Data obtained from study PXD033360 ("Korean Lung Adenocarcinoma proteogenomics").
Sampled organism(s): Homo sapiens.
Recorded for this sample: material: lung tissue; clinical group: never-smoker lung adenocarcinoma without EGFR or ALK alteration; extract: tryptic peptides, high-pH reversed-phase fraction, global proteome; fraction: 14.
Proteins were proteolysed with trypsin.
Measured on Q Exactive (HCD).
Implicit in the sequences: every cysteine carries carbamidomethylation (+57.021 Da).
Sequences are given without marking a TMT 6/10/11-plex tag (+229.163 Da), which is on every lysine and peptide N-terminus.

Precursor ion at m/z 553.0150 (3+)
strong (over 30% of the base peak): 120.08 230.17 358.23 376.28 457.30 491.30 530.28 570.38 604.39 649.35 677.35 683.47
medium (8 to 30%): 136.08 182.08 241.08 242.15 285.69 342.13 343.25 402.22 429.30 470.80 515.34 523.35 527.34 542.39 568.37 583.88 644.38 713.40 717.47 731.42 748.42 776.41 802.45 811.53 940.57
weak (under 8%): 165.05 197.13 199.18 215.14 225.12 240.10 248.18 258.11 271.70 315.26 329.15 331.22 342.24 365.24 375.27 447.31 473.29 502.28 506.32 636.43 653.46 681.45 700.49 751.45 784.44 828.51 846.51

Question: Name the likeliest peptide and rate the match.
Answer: QVILQELLDK (secure, 99%)

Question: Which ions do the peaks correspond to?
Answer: 230.17 = cleaved tag, 240.10 = internal QE-H2O, 242.15 = internal LQ, 258.11 = internal QE, 358.23 = b1, 376.28 = y1, 429.30 = a2, 457.30 = b2, 473.29 = y2-H2O, 491.30 = y2, 542.39 = a3, 570.38 = b3, 604.39 = y3, 683.47 = b4, 717.47 = y4, 811.53 = b5, 828.51 = y5-H2O, 846.51 = y5, 940.57 = b6